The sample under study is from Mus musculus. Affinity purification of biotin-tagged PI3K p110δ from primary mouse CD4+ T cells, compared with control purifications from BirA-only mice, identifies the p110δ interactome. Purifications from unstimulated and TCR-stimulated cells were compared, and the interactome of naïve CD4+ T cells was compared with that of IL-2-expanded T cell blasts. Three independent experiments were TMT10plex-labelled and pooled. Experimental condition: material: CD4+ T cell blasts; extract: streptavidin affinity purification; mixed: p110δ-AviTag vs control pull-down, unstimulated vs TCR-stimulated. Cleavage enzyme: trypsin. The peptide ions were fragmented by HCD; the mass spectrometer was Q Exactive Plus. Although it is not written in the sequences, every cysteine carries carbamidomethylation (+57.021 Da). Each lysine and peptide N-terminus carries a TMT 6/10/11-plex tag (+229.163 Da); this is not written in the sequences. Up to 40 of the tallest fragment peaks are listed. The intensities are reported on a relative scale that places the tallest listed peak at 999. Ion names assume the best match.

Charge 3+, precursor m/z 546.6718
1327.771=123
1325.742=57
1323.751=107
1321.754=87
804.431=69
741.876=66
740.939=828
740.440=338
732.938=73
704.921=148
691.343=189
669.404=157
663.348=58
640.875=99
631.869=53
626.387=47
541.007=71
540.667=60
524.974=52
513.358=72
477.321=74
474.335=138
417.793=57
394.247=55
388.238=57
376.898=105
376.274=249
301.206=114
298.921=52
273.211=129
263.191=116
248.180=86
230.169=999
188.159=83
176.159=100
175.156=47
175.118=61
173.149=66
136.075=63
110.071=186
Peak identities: tag ion at 230.169, a1 at 273.211, b1 at 301.206, y1 at 376.274, b2 at 388.238, y3 2+ at 417.793, y4 2+ at 474.335, p-H2O 3+ at 540.667, p-H2O 3+ isotope at 541.007, b8 2+ at 631.869, a5 at 663.348, y8 2+ at 669.404, b5 at 691.343, b6 at 804.431
Suggested sequence: ASSSEITKK
Reliability: 98%
PTMs: only the fixed ones
Calculated monoisotopic mass: 1636.9968 Da
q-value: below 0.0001
Observed mass: 1636.994 Da